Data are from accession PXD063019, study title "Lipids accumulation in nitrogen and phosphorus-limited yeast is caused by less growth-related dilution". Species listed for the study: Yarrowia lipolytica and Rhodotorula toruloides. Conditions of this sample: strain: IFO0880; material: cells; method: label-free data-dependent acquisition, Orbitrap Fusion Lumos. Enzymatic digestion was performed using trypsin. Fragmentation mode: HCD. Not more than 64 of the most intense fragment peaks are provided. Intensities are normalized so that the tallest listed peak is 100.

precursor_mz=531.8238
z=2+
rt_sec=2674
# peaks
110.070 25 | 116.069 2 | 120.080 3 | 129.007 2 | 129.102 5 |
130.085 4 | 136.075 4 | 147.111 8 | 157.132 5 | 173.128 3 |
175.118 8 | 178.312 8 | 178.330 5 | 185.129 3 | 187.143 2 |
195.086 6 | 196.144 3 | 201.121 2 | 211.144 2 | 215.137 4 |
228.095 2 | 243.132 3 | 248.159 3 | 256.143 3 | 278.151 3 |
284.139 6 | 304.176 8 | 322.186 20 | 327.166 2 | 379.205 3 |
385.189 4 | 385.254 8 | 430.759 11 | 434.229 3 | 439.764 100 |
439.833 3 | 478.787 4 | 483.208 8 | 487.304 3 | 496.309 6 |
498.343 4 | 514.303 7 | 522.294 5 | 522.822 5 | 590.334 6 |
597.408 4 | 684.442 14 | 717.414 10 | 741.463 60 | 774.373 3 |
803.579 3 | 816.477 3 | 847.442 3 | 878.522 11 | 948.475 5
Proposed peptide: ALHGSVLPLR, confident
Molecular formula: C48H83N15O12; Calculated mass: 1061.6346 Da; Precursor mass error: -1.4 ppm; Explained intensity: 68%; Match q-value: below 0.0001; Organism: Rhodotorula toruloides; Measured neutral mass: 1061.633 Da; Termini: one end was not made by the enzyme; Order not shown by the fragments: P8-L9
Interpreted peaks:
  175.12 y1+
  385.25 y3+
  498.34 y4+
  597.41 y5+
  684.44 y6+
  741.46 y7+
  878.52 y8+
  439.76 y8++
  496.31 y9++
  185.13 b2+
  322.19 b3+
  379.21 b4+
  430.76 y8-H2O++
  487.30 y9-H2O++
  304.18 b3-H2O+
  157.13 a2+
  522.82 prec-H2O++
  195.09 int. HG
  211.14 int. LP
  110.07 immonium H